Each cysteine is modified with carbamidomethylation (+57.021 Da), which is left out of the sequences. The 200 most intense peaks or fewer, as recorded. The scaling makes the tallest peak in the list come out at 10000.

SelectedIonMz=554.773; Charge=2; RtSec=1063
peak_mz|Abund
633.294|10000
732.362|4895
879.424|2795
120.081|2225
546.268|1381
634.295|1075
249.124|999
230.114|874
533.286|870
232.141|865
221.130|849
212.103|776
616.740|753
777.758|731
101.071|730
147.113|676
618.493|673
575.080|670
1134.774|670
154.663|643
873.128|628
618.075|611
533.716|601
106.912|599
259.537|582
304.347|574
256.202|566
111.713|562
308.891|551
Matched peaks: 232.141 y2 +GR, 546.268 y5 +AQD, 633.294 y6 +S, 732.362 y7 +V, 879.424 y8 +F, 230.114 b3 +GAT, 212.103 b3-H2O, 101.071 a2, 221.130 internal TF-CO, 249.124 internal TF, 120.081 immonium F, 634.295 y6 iso1
Ranked matches:
1) GATFVSAQDGR, probability 0.99
Elemental formula: C46H73N15O17; Monoisotopic mass: 1107.5309 Da; Explained intensity: 71%; Measured neutral mass: 1107.531 Da; Order taken from the database: G1-T3, A7-D9, G10-R11

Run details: The enzyme used for digestion was trypsin. How were the spectra acquired? On Q Exactive, using HCD.